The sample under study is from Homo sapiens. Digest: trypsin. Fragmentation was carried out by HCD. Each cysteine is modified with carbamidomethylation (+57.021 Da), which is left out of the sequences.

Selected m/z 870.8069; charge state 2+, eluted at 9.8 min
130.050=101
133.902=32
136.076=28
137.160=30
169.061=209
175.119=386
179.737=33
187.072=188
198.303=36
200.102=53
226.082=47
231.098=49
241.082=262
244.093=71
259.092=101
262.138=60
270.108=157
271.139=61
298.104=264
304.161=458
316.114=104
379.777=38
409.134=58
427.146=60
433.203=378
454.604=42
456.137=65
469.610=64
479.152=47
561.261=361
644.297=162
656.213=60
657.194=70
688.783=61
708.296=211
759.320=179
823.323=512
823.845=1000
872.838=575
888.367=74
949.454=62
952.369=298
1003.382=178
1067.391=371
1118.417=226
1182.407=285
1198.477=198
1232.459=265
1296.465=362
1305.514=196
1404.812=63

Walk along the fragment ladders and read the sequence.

The uncharged mass of the precursor at m/z 870.8069 (2+) is 1739.599 Da.

y ions in order from the C-terminus, measured from water plus a proton (19.018):
y1 175.119: +156.101 = R
y2 304.161: +129.042 = E
y3 433.203: +129.042 = E
y4 561.261: +128.058 = Q
y5 708.296: +147.035 = M(+15.99)
y6 823.323: +115.027 = D
y7 952.369: +129.046 = E
y8 1067.391: +115.022 = D
y10 1296.465: +229.074 = a gap that may be D + N (this step gives no order)
The last y ion falls 444.14 short of MH+, which corresponds to residues not identified by this step

The b series goes from the N-terminus, and its starting value is a proton (1.007):
b? 187.072: +186.065 = a gap that may be W, or A + D, or E + G (this step gives no order)
b? 316.114: +129.042 = E

Across the two ladders, b 316.114 to the complement of y 1296.465: 129.03 = E

Combined: [186.065]EE[229.074]DEDM(ox)QEER. These steps give only the mass of each gap.

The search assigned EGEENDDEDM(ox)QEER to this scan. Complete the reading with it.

186.065 Da is EG, whose residues add up to 186.064.
229.074 Da is ND, whose residues add up to 229.070.
Peptide mass: 1739.606 Da (calculated).

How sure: high, 90%
Assignments:
* 169.061 = b2-18
* 175.119 = y1
* 187.072 = b2
* 226.082 = EN-18 internal
* 231.098 = EE-28 internal
* 241.082 = EE-18 internal
* 244.093 = EN internal
* 259.092 = EE internal
* 298.104 = b3-18
* 304.161 = y2
* 316.114 = b3
* 427.146 = b4-18
* 433.203 = y3
* 561.261 = y4
* 644.297 = y5-64
* 656.213 = b6-18
* 657.194 = b6-17
* 708.296 = y5
* 823.323 = y6
* 888.367 = y7-64
* 952.369 = y7
* 1067.391 = y8
* 1118.417 = y9-64
* 1232.459 = y10-64
* 1296.465 = y10